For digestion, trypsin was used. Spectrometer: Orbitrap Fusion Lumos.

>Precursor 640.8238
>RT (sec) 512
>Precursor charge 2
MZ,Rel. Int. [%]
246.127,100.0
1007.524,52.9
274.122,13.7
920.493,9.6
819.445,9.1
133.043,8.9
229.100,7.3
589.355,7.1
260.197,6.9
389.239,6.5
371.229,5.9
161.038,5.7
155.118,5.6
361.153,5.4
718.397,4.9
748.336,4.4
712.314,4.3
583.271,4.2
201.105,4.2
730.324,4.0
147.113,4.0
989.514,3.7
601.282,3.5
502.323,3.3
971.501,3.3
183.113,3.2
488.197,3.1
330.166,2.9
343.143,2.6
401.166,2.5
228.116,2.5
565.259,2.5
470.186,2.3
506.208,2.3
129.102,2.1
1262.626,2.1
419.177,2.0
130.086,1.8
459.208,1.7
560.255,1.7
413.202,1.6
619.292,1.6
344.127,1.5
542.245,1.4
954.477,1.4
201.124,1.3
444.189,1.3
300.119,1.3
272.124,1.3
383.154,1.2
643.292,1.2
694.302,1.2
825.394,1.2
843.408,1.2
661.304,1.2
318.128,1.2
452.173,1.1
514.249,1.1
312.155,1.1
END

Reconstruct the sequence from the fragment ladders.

From precursor m/z 640.8238 and charge 2+, the neutral mass comes to 1279.633 Da.

y series, C-terminal end first, starting from the mass of water plus a proton (19.018):
y1 147.113: +128.095 = K
y2 260.197: +113.084 = L/I
y3 389.239: +129.042 = E
y4 502.323: +113.084 = L/I
y5 589.355: +87.032 = S
y6 718.397: +129.042 = E
y7 819.445: +101.048 = T
y8 920.493: +101.048 = T
y9 1007.524: +87.031 = S
MH+ exceeds the last y ion by 273.12, corresponding to a gap (could be C(+57.02) + L/I, or S + W, in either order)

b series read N-terminus first; origin at a proton (1.007):
b2 274.122: +273.115 = a gap (could be C(+57.02) + L/I, or S + W, in either order)
b3 361.153: +87.031 = S

Together the steps give [gap 273.115]STTESLELK, with each open stretch written as its mass. Any L could be I.

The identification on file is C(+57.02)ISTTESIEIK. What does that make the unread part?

273.115 = C(+57.02)I (calculated 273.115)
Its calculated mass is 1279.633 Da, and the precursor gives 1279.633.

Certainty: 0.99
Ions assigned: 129.10 y1-18; 130.09 y1-17; 133.04 a1; 147.11 y1; 183.11 internal-IS-18; 201.12 internal-IS; 246.13 a2; 260.20 y2; 274.12 b2; 300.12 internal-TES-18; 312.16 internal-ESI-18; 318.13 internal-TES; 330.17 internal-ESI; 343.14 b3-18; 361.15 b3; 371.23 y3-18; 389.24 y3; 419.18 internal-STTE; 444.19 b4-18; 459.21 internal-ESIE; 502.32 y4; 589.36 y5; 718.40 y6; 819.45 y7; 920.49 y8; 989.51 y9-18; 1007.52 y9